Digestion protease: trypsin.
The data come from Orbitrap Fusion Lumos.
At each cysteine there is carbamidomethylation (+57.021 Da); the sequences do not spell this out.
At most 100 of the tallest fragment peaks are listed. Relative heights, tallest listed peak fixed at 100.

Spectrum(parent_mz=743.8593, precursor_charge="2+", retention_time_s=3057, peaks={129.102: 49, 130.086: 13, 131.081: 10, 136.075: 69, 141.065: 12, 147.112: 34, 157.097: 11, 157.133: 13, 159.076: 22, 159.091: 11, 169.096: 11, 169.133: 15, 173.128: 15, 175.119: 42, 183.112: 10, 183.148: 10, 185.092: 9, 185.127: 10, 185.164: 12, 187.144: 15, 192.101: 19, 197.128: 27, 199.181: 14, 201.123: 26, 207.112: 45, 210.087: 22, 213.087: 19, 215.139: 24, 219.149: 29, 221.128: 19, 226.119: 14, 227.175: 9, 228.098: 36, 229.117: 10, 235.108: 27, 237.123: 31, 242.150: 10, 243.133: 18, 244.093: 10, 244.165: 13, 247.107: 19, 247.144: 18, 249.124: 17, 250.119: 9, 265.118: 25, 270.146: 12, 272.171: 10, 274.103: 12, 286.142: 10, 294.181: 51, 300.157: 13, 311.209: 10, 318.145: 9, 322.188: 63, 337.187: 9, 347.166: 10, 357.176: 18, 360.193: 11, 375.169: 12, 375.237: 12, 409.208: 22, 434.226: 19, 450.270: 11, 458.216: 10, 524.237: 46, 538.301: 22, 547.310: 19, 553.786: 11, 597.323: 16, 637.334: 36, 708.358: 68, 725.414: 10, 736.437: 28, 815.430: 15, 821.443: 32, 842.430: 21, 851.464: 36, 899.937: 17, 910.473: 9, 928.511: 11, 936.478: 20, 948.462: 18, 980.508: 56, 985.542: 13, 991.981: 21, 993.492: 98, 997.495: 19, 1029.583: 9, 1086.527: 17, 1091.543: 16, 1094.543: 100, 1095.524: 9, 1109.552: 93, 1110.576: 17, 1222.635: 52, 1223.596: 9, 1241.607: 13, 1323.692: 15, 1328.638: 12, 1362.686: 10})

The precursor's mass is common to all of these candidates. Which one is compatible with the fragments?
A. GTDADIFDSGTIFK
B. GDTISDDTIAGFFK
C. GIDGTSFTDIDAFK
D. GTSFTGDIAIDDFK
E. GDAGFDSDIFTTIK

Chosen: D (GTSFTGDIAIDDFK). Totals of matched b and y ions: 5 for A, 3 for B, 4 for C, 12 for D and 2 for E.

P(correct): 99%
Peaks accounted for: 147.112 -> y1, 294.181 -> y2, 409.208 -> y3, 524.237 -> y4, 708.358 -> y6, 821.443 -> y7, 936.478 -> y8, 993.492 -> y9, 1094.543 -> y10, 1241.607 -> y11, 1328.638 -> y12, 159.076 -> b2, 129.102 -> y1-H2O, 130.086 -> y1-NH3, 1223.596 -> y11-H2O, 141.065 -> b2-H2O, 228.098 -> b3-H2O, 375.169 -> b4-H2O, 131.081 -> a2, 274.103 -> internal TGD, 286.142 -> internal GDI, 300.157 -> internal DIA, 357.176 -> internal GDIA